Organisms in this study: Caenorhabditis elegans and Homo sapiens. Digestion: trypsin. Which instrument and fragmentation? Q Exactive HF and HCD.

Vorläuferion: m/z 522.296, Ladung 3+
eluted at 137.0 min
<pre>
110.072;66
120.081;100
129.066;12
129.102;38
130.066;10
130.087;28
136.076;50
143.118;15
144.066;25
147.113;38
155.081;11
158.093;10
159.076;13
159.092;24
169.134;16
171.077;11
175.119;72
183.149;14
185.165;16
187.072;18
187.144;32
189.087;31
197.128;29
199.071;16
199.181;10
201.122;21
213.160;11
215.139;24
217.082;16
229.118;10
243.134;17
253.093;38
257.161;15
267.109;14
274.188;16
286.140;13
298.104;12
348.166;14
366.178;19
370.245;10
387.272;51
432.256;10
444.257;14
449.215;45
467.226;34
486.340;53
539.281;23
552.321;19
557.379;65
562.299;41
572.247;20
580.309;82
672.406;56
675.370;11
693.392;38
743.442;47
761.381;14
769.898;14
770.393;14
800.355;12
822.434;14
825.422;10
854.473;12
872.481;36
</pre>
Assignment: HDLTLLEADAVLVR [confident, 99%]
Modifications: none
Chemical formula: C69H117N19O22
Monoisotopic mass: 1563.8621 Da
Backbone bonds with an ion: 12 of 13
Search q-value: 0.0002
Source protein: Mitochondrial Ribosomal Protein, Small (mrps-28, Q9XWP0)
Position in protein: 126-139
Annotation: imm. H at 110.072; y1-NH3 at 158.093; int AD-CO at 159.076; y1 at 175.119; int VL-CO at 185.165; int AD at 187.072; int LT-CO at 187.144; int LT-H2O at 197.128; int DL-CO at 201.122; int VL at 213.160; int LT at 215.139; int DL at 229.118; int LE at 243.134; b2 at 253.093; y2-NH3 at 257.161; y2 at 274.188; int DAV at 286.140; b3-H2O at 348.166; b3 at 366.178; y3-NH3 at 370.245; y3 at 387.272; b4-H2O at 449.215; b4 at 467.226; y4 at 486.340; y5 at 557.379; b5-H2O at 562.299; b5 at 580.309; y6 at 672.406; b6 at 693.392; y7 at 743.442; b7 at 822.434; y8-H2O at 854.473; y8 at 872.481